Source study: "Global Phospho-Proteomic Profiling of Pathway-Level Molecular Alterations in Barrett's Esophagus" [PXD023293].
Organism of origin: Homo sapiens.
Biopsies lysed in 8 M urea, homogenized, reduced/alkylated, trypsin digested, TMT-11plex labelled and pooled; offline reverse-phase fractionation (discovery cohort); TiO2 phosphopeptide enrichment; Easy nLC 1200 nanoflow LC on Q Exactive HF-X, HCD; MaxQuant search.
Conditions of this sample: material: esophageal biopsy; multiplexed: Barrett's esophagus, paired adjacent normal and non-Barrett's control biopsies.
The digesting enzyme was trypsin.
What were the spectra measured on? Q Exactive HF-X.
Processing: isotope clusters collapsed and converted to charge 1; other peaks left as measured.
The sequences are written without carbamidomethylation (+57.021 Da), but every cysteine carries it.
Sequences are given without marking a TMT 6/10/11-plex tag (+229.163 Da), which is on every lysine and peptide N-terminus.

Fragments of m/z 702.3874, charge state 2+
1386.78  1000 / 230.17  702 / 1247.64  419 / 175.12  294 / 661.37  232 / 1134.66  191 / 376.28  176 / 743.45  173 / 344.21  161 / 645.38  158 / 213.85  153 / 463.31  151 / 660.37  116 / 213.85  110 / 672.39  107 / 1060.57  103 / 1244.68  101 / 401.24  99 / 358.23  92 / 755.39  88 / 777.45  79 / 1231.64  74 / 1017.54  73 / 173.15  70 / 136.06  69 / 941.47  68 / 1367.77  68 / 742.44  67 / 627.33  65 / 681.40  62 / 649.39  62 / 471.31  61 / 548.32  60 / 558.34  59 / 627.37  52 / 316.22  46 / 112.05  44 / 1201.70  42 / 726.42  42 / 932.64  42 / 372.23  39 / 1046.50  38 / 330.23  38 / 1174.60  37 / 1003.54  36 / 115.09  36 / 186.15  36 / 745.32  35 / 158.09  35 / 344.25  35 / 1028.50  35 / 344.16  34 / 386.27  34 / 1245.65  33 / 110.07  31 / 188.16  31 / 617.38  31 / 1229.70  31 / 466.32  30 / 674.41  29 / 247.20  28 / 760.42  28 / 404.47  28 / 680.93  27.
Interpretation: NGPEQWSK
How sure: almost certain
Modified residues: only the fixed ones | Monoisotopic mass: 1402.7611 Da | Mass error: -0.6 ppm | Share of listed intensity explained: 29% | From protein: Carbonic anhydrase 1 (CA1, P00915) | Organism: Homo sapiens | Observed mass: 1402.760 Da
Fragment matches:
y1 +K: 376.28
y2 +S: 463.31
y3 +W: 649.39
y4 +Q: 777.45
y6 +PE: 1003.54
y7 +G: 1060.57
b1 +N: 344.21
b2 +G: 401.24
b4 +PE: 627.33
b5 +Q: 755.39
b6 +W: 941.47
b7 +S: 1028.50
y4-NH3: 760.42
a1: 316.22
tag ion: 230.17